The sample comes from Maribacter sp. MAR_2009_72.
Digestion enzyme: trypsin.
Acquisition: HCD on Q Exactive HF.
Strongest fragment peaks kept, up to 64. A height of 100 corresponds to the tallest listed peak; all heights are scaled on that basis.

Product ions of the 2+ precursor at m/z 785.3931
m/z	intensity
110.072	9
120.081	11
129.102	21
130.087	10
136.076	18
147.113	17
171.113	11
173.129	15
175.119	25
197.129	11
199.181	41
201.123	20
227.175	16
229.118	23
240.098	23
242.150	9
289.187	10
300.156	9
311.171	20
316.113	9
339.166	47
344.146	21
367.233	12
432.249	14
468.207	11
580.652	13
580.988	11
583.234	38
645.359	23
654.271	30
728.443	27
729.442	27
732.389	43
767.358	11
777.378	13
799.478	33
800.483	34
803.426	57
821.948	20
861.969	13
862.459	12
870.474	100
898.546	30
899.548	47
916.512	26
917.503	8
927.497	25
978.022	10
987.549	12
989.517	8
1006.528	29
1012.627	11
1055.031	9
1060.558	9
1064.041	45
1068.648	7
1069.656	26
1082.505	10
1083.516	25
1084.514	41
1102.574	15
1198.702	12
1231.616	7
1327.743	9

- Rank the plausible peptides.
  1. (-17.03)-QQVEDALASGGIEAAK (very strong)

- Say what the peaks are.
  {"147.113": "y1", "289.187": "y3", "645.359": "y7", "732.389": "y8", "803.426": "y9", "916.512": "y10", "987.549": "y11", "1102.574": "y12", "1231.616": "y13", "240.098": "b2", "339.166": "b3", "468.207": "b4", "583.234": "b5", "654.271": "b6", "767.358": "b7", "129.102": "y1-H2O", "130.087": "y1-NH3", "201.123": "y2-NH3", "311.171": "a3", "300.156": "DAL internal", "316.113": "EDA internal", "344.146": "VED internal"}